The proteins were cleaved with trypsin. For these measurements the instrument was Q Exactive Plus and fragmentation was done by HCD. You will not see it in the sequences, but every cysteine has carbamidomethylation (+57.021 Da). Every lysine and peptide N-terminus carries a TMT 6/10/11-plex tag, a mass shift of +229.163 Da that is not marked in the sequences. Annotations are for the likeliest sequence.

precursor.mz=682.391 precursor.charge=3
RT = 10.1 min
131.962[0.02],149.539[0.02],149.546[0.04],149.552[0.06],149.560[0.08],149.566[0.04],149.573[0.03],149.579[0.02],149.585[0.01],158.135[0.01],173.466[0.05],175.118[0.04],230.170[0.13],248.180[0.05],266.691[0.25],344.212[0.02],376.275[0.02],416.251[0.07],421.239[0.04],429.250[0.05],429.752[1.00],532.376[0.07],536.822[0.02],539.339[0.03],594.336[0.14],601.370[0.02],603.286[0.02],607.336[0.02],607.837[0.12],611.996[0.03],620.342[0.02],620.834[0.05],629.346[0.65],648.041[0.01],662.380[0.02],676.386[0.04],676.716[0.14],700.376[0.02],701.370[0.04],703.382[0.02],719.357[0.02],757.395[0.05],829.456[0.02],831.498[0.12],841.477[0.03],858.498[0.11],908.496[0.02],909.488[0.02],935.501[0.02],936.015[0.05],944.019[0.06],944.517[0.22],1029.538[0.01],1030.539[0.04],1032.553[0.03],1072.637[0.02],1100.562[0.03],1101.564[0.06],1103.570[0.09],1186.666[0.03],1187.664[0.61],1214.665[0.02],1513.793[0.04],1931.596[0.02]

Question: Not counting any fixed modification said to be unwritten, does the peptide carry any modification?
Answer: The answer is no.

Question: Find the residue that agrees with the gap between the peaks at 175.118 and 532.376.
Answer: The interval measures 357.258 and matches lysine (K) with a TMT 6/10/11-plex tag, residue mass 357.258.

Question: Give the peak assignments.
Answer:
y1 175.118
cleaved tag 230.170
y2++ 266.691
b3++ 416.251
y5-NH3++ 421.239
y5++ 429.752
y2 532.376
b5++ 536.822
b6++ 594.336
y8++ 607.837
p-H2O+++ 676.386
p-NH3+++ 676.716
b9++ 757.395
b3 831.498
y5-NH3 841.477
y5 858.498
b5 1072.637
b6 1187.664
y8 1214.665
b9 1513.793

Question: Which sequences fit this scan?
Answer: EKDLQDPNDKR (0.99)